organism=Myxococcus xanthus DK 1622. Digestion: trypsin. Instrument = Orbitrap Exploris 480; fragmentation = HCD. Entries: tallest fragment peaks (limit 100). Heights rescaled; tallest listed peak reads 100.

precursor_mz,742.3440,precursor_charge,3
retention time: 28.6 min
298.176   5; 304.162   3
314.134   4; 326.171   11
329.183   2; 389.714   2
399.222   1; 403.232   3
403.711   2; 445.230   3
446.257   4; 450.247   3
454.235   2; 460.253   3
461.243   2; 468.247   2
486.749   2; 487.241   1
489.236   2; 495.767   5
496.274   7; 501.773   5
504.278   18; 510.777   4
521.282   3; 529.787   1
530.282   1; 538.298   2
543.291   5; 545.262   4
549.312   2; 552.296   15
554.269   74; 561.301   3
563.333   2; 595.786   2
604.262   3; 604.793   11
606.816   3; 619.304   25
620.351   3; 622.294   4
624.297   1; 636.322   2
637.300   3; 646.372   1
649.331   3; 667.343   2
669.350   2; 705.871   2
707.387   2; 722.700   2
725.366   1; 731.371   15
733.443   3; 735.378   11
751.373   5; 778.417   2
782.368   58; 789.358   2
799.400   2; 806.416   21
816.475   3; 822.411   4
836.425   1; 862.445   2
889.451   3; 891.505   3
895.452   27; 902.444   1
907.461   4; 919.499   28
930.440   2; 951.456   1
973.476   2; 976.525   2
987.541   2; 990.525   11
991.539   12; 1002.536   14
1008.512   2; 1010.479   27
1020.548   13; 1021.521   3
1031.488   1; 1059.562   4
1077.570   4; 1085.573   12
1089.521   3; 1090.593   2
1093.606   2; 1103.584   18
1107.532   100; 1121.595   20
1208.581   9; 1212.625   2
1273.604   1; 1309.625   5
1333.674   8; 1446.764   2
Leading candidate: APGLEPYAMTENEATEAFQR [fairly confident]
Formula: C96H145N25O34S
Calculated mass: 2224.0106 Da
Mass error: -0.2 ppm
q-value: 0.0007
Source protein: Polyketide synthase type I (MXAN_3619, Q1D6B7)
Organism: Myxococcus xanthus
Measured neutral mass: 2224.010 Da
Peaks accounted for: 450.247 -> y3, 468.247 -> b5, 521.282 -> y4, 751.373 -> y6, 799.400 -> b8, 822.411 -> y7, 902.444 -> a9, 930.440 -> b9, 951.456 -> y8, 1031.488 -> b10